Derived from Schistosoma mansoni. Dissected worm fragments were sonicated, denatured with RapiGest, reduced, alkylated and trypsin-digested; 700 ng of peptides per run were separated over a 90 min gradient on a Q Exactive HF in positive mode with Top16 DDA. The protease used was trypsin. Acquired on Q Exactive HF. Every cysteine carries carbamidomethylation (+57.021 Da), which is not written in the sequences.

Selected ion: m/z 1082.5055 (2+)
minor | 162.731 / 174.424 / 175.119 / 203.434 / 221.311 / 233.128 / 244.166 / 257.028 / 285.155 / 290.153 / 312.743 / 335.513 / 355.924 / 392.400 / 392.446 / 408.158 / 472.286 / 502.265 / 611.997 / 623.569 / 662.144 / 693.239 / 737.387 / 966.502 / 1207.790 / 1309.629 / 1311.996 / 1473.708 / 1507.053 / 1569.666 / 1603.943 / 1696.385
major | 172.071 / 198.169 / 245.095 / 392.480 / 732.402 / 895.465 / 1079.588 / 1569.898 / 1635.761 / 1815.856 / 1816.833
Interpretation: NGIPM(ox)YYDDLAYPYPSIR [very strong]
Elemental formula: C100H142N22O30S | Calculated mass: 2162.9983 Da | Precursor mass error: -0.9 ppm | Matched intensity: 43% | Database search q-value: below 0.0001 | Measured neutral mass: 2162.996 Da | Residues whose order the peaks leave open: N1-G2, P4-M5, P13-Y14, P15-I17
Marked peaks: {"y6": 732.402, "y7": 895.465, "b2": 172.071, "y9": 1079.588, "y13": 1635.761, "y15-CH4SO": 1815.856, "y4": 472.286, "y8": 966.502, "int. PM(ox)Y": 408.158, "y11": 1309.629, "b3": 285.155, "y1": 175.119}